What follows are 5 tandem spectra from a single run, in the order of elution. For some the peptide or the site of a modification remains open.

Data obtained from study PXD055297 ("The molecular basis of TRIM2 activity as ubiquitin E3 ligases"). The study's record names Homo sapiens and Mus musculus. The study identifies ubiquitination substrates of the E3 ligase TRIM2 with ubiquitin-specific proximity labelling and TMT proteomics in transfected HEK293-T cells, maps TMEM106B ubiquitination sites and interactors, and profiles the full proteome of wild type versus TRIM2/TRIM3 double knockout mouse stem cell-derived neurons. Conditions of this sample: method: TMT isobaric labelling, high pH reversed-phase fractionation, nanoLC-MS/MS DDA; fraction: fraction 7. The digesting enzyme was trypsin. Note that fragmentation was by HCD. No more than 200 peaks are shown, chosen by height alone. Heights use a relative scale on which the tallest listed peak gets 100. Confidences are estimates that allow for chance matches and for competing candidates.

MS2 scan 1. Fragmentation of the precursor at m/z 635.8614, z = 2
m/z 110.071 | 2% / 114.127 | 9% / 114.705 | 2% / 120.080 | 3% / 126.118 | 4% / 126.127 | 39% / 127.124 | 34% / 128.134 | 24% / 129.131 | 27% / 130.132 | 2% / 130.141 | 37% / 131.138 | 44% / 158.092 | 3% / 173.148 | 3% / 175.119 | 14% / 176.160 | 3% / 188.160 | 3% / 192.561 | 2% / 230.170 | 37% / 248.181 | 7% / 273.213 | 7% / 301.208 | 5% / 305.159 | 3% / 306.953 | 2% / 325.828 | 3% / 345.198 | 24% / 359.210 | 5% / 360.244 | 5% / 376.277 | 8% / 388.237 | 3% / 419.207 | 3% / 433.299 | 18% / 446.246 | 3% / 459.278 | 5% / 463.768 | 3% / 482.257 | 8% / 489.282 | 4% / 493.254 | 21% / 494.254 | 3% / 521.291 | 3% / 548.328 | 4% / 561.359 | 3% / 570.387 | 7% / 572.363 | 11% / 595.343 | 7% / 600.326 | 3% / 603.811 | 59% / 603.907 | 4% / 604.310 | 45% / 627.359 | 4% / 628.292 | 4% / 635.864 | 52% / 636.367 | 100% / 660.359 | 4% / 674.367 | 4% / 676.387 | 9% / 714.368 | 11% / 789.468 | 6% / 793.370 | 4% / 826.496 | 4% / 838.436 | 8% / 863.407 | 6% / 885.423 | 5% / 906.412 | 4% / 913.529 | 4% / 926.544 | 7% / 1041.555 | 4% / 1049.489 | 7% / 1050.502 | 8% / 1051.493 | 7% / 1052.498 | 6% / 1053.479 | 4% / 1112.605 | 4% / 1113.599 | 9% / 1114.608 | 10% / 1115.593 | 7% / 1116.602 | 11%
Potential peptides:
* [TMT6plex]-DHLQN[Deamidated]GK[TMT6plex] [65%]
* [TMT6plex]-DHIQN[Deamidated]GK[TMT6plex] [35%]
Mass alone cannot separate the I and L versions.
Annotation under the best match:
mz,ion
376.277,y1
433.299,y2
548.328,y3
676.387,y4
789.468,y5
463.768,y6++
345.198,b1
482.257,b2
595.343,b3
838.436,b5
627.359,precursor-NH3++
635.864,precursor++
110.071,imm(H)
230.170,cleaved tag
126.118,reporter
126.127,reporter
127.124,reporter
128.134,reporter
129.131,reporter
130.132,reporter
130.141,reporter
131.138,reporter

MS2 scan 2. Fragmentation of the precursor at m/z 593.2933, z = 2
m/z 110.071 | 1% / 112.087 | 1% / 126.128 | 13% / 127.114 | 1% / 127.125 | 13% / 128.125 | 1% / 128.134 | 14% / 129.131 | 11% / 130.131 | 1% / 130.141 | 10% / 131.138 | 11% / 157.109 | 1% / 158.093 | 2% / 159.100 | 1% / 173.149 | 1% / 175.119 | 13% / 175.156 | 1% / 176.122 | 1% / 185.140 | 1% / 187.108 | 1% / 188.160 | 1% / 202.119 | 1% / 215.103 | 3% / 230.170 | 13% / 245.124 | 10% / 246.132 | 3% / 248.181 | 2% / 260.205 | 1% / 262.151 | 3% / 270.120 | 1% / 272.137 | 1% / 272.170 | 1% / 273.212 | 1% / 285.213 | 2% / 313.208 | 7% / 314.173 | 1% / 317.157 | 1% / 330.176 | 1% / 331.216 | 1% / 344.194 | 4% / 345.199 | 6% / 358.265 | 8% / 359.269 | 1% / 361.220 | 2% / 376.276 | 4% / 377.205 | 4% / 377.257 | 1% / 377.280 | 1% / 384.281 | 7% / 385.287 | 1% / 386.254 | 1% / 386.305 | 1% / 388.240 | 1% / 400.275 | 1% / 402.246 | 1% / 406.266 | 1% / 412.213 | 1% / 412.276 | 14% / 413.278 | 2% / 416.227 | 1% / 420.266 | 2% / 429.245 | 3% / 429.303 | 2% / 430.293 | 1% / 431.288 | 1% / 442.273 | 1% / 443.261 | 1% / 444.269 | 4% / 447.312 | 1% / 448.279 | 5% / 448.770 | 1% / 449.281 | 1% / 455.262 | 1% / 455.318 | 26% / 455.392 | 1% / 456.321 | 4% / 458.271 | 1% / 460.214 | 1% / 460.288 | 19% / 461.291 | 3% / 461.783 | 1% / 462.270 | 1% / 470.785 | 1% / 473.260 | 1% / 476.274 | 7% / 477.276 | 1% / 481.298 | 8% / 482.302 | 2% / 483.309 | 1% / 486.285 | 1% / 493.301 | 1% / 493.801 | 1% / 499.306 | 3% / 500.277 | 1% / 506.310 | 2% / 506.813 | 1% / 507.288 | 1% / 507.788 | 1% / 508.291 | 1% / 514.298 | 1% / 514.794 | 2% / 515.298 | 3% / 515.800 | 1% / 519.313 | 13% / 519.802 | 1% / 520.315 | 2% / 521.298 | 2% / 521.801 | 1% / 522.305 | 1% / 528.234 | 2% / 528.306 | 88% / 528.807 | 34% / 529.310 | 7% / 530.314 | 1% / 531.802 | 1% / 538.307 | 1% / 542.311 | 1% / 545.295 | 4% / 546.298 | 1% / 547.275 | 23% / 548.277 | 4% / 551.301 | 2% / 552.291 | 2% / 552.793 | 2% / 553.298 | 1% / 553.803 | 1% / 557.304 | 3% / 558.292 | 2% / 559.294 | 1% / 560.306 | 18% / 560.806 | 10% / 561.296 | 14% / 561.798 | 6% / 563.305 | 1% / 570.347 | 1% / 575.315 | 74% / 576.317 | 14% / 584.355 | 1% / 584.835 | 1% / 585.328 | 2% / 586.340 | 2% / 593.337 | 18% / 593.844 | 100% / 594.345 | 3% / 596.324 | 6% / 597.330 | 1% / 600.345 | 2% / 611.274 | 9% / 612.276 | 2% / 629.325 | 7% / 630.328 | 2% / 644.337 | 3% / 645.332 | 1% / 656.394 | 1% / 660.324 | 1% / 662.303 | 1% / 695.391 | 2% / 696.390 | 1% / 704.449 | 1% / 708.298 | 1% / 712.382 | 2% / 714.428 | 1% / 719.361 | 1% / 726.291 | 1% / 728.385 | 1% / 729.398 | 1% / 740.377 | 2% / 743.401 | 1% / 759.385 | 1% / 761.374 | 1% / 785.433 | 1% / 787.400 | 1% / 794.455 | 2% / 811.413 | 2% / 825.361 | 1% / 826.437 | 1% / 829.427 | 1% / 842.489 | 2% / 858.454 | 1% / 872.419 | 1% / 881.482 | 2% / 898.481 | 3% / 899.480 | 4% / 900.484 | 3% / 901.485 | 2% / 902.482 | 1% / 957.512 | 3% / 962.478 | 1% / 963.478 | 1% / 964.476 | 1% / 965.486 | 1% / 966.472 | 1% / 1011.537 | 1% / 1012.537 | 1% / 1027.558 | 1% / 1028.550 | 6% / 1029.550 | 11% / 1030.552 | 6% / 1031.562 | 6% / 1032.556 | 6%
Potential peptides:
* [TMT6plex]-MVC[Trioxidation]DVVSR [85%]
* other [15%]
Annotation:
mz,ion
175.119,y1
262.151,y2
361.220,y3
575.315,y5
611.274,b3
825.361,b5
157.109,y1-H2O
158.093,y1-NH3
245.124,y2-NH3
344.194,y3-NH3
443.261,y4-NH3
557.304,y5-H2O
558.292,y5-NH3
442.273,b2-H2O
314.173,internal DVV
112.087,imm(R-NH3)
230.170,cleaved tag
126.128,reporter
127.125,reporter
128.125,reporter
128.134,reporter
129.131,reporter
130.131,reporter
130.141,reporter
131.138,reporter
176.122,y1 isotope
559.294,y5-NH3 isotope
576.317,y5 isotope
612.276,b3 isotope

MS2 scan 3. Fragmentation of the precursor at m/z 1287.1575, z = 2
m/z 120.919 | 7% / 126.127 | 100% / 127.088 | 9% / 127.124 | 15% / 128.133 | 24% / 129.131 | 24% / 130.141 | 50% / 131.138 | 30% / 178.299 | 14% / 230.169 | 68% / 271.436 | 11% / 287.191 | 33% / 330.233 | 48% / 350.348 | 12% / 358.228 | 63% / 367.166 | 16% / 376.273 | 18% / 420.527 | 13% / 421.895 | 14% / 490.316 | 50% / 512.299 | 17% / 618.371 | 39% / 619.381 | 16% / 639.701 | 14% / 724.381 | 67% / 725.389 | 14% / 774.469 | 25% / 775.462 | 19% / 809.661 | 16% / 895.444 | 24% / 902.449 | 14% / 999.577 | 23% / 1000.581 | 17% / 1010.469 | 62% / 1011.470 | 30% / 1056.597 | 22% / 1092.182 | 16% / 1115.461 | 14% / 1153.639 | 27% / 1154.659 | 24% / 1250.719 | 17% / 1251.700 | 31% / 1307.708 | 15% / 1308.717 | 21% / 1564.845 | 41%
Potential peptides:
* [TMT6plex]-GAPGPDGNN[Deamidated]GAQGPPGPQGVQGGK[TMT6plex] [90%]
Annotation:
mz,ion
376.273,y1
490.316,y3
618.371,y4
774.469,y6
999.577,y8
1056.597,y9
1153.639,y10
1250.719,y11
1307.708,y12
287.191,b1
358.228,b2
512.299,b4
724.381,b6
895.444,b8
1010.469,b9
330.233,a2
230.169,cleaved tag
126.127,reporter
127.124,reporter
128.133,reporter
129.131,reporter
130.141,reporter
131.138,reporter
725.389,b6 isotope
1000.581,y8 isotope
1011.470,b9 isotope
1308.717,y12 isotope

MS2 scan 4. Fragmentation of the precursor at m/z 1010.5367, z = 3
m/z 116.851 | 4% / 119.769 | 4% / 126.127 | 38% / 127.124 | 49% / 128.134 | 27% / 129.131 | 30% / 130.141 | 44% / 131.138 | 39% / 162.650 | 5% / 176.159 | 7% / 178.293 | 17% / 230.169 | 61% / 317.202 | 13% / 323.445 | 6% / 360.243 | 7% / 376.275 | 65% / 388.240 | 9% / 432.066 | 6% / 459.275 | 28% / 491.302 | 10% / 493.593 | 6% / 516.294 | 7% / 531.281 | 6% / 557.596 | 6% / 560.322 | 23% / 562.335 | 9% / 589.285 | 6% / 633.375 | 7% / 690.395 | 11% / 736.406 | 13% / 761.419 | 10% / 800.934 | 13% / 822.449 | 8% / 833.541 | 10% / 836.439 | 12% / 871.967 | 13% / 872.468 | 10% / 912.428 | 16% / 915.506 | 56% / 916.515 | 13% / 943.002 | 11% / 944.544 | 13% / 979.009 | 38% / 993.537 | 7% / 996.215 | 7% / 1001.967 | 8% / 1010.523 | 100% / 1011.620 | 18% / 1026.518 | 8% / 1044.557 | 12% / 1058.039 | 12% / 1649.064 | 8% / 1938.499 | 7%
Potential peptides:
* [TMT6plex]-SAATPAAAEK[TMT6plex]DEAAAATEPGAGAADK[TMT6plex] [99%]
Annotation:
mz,ion
376.275,y1
491.302,y2
562.335,y3
633.375,y4
690.395,y5
761.419,y6
915.506,y8
1044.557,y9
317.202,b1
388.240,b2
459.275,b3
560.322,b4
736.406,b11++
800.934,b12++
836.439,b13++
871.967,b14++
943.002,b16++
993.537,b17++
1058.039,b18++
360.243,a2
230.169,cleaved tag
126.127,reporter
127.124,reporter
128.134,reporter
129.131,reporter
130.141,reporter
131.138,reporter
872.468,b14++ isotope
916.515,y8 isotope

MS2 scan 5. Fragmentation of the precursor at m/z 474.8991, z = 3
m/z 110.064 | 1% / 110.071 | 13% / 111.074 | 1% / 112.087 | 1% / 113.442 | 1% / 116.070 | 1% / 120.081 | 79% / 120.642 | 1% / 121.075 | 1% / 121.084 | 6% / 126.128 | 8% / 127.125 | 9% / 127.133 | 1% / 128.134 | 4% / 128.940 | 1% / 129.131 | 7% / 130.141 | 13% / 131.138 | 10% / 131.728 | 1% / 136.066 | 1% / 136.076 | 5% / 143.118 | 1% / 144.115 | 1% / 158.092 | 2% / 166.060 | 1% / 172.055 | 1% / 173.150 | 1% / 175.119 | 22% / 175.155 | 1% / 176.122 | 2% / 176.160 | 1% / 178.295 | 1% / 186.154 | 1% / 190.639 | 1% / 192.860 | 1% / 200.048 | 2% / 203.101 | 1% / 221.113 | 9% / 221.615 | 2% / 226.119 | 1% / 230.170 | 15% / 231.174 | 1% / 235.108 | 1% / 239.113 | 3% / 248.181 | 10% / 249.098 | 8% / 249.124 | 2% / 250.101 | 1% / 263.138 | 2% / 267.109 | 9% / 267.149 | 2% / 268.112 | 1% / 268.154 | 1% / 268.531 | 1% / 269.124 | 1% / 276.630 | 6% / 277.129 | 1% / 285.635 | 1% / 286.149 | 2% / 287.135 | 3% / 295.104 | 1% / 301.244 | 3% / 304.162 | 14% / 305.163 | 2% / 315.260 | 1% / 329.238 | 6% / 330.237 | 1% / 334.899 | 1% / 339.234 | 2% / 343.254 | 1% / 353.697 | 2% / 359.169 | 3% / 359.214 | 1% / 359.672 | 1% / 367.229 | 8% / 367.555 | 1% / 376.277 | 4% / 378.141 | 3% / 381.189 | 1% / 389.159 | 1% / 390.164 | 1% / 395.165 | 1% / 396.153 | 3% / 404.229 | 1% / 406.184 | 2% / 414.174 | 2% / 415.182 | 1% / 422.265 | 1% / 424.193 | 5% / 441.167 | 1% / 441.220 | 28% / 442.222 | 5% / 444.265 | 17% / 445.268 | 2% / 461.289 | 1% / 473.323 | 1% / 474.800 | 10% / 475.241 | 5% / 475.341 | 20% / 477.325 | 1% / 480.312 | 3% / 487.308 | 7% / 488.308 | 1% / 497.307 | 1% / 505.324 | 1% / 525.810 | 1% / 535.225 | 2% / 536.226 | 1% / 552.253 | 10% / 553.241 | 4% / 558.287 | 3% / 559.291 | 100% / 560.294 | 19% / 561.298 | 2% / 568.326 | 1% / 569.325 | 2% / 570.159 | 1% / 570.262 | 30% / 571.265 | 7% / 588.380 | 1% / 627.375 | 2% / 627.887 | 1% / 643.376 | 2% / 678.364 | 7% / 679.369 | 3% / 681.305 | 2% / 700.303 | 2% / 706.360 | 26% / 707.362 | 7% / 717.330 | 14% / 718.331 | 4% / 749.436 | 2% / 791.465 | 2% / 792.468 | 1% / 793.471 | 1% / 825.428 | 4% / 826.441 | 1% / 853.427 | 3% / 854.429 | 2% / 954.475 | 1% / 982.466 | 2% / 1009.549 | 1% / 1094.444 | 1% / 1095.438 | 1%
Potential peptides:
* [TMT6plex]-VDDFFEHER [99%]
Annotation:
mz,ion
175.119,y1
304.162,y2
441.220,y3
221.113,y3++
570.262,y4
285.635,y4++
717.330,y5
359.169,y5++
1094.444,y8
329.238,b1
444.265,b2
559.291,b3
706.360,b4
853.427,b5
982.466,b6
158.092,y1-NH3
286.149,y2-H2O
287.135,y2-NH3
424.193,y3-NH3
552.253,y4-H2O
553.241,y4-NH3
276.630,y4-H2O++
700.303,y5-NH3
301.244,a1
678.364,a4
825.428,a5
954.475,a6
239.113,internal EH-CO
249.098,internal EH-H2O
267.109,internal EH
378.141,internal EHE-H2O
396.153,internal EHE
414.174,internal FEH
110.071,imm(H)
112.087,imm(R-NH3)
120.081,imm(F)
230.170,cleaved tag
126.128,reporter
127.125,reporter
127.133,reporter
128.134,reporter
129.131,reporter
130.141,reporter
131.138,reporter
111.074,imm(H) isotope
121.084,imm(F) isotope
176.122,y1 isotope
221.615,y3++ isotope
231.174,cleaved tag isotope
250.101,internal EH-H2O isotope
268.112,internal EH isotope
277.129,y4-H2O++ isotope
305.163,y2 isotope
359.672,y5++ isotope
442.222,y3 isotope
445.268,b2 isotope
560.294,b3 isotope
561.298,b3 2nd isotope
571.265,y4 isotope
679.369,a4 isotope
707.362,b4 isotope
718.331,y5 isotope
854.429,b5 isotope
1095.438,y8 isotope